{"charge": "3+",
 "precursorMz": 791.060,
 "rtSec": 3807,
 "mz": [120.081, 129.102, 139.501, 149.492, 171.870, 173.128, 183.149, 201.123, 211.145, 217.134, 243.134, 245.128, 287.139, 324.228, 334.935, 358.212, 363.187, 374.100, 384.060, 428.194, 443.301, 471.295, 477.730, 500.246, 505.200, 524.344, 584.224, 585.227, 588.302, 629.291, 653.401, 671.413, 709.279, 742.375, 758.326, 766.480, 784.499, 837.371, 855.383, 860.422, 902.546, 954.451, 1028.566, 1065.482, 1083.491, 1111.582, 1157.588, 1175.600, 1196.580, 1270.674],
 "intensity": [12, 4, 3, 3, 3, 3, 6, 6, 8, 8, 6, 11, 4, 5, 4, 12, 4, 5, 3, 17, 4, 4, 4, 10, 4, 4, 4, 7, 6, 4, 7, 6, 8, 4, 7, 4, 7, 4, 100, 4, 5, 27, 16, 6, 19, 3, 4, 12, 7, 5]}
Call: FPIISILEDM[+15.9949]LEVPEEHSEK
Match confidence: near certain
Modifications: oxidation on M10 | Order not shown by the fragments: F1-P2, S5-I6, E8-D9, S18-K20
Annotated peaks: 855.383 is y(7); 954.451 is y(8); 1083.491 is y(9); 428.194 is y(7)²⁺; 1028.566 is b(9); 1175.600 is b(10); 120.081 is immonium F; 358.212 is b(3); 245.128 is b(2); 500.246 is y(4); 217.134 is a(2); 211.145 is int PI; 709.279 is int PEEHSE; 653.401 is b(6)-H2O; 758.326 is y(6); 1196.580 is y(10); 784.499 is b(7); 671.413 is b(6); 243.134 is int LE; 201.123 is int IS; 183.149 is int PI-CO; 1065.482 is y(9)-H2O; 1270.674 is b(11)-H2O; 324.228 is int PII; 1157.588 is b(10)-H2O; 443.301 is a(4); 629.291 is y(5); 766.480 is b(7)-H2O; 363.187 is y(3); 471.295 is b(4); 837.371 is y(7)-H2O; 129.102 is y(1)-H2O; 477.730 is y(8)²⁺; 524.344 is int PIISI; 173.128 is int IS-CO

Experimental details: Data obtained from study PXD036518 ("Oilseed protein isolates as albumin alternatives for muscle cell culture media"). The sample: organism: Brassica napus; material: rapeseed protein isolate; extract: alkaline extraction, acid precipitation, soluble at pH 7.2, ultrafiltration 3 kDa. Protease used: trypsin. Acquisition: HCD on Orbitrap Exploris 480.